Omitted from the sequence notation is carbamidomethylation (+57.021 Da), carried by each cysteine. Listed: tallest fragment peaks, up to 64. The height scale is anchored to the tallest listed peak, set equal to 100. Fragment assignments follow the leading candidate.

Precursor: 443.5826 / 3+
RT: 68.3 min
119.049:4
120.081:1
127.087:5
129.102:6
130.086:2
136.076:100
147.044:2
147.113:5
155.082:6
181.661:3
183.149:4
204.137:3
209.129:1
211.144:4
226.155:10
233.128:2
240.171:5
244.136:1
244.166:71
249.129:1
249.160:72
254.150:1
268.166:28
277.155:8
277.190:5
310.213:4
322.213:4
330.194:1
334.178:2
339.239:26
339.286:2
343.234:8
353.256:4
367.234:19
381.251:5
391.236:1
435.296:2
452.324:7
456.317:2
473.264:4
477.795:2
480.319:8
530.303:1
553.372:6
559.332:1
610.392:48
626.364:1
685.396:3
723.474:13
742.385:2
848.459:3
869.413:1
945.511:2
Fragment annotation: 147.113: y1 +K; 204.137: y2 +G; 685.396: y6; 848.459: y7 +Y; 945.511: y8 +P; 473.264: y8++; 129.102: y1-H2O; 130.086: y1-NH3; 310.213: int. VLP; 367.234: int. GVLP; 742.385: int. PYLRPD; 136.076: imm. Y
Putative peptide: NGVLPYLRPDGK (high, 90%)
Modifications: none
Mass error: +0.9 ppm
Explained intensity: 29%
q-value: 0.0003
From protein: S-adenosylmethionine synthase (metK, P9WGV1)
Species: Mycobacterium tuberculosis
Order taken from the database: N1-L4, L7-D10
Probable co-eluting peptide: YLGPLVPK, charge 2, m/z 443.77; its peaks: 244.166: y2; 277.155: b2; 334.178: b3; 343.234: y3; 456.317: y4; 553.372: y5; 610.392: y6; 723.474: y7

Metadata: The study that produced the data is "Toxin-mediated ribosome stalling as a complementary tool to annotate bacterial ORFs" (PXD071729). The biological source of the sample is Mycobacterium tuberculosis H37Rv. The digest was prepared with trypsin. Data acquired on Orbitrap Eclipse.